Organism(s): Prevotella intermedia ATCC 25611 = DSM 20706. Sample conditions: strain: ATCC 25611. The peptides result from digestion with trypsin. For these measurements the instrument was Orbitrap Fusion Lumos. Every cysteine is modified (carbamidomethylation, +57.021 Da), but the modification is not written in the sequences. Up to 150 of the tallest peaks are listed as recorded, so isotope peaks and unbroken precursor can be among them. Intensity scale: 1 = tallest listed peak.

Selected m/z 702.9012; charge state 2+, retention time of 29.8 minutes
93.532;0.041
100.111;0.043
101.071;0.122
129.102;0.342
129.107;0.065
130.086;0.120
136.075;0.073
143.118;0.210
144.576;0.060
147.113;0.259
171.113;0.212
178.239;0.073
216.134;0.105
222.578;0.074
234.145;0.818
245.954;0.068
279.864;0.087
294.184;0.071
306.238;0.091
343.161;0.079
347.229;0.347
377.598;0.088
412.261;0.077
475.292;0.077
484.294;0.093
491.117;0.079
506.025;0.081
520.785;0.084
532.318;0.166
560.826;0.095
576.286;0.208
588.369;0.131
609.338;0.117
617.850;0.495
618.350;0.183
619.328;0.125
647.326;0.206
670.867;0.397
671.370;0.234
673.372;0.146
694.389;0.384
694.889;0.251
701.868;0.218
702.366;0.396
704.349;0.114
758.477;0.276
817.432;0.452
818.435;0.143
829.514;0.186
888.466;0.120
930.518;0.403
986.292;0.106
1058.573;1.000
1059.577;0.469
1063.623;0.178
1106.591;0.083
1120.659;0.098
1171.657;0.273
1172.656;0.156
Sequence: AVNGPHAGILQISK, probability 99%
Molecular formula: C62H105N19O18 | Calculated mass: 1403.7885 Da | Precursor error: -0.5 ppm | Matched intensity: 73% | Bonds covered: 10 of 13 | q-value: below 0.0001
Assigned peaks:
y(1)+ +K 147.113
y(2)+ +S 234.145
y(3)+ +I 347.229
y(4)+ +Q 475.292
y(5)+ +L 588.369
y(7)+ +GI 758.477
y(8)+ +A 829.514
y(10)+ +PH 1063.623
y(10)++ 532.318
y(11)++ +G 560.826
y(12)++ +N 617.850
b(2)+ +AV 171.113
b(6)+ 576.286
b(7)+ +A 647.326
b(9)+ +GI 817.432
b(10)+ +L 930.518
b(11)+ +Q 1058.573
b(12)+ +I 1171.657
y(1)-H2O+ 129.102
y(1)-NH3+ 130.086
y(2)-H2O+ 216.134
y(12)-NH3++ 609.338
b(11)-H2O++ 520.785
a(2)+ 143.118
a(7)+ 619.328
parent-NH3++ 694.389
imm Q 101.071
y(12)++ isotope 618.350
parent-NH3++ isotope 694.889
b(9)+ isotope 818.435
b(11)+ isotope 1059.577
b(12)+ isotope 1172.656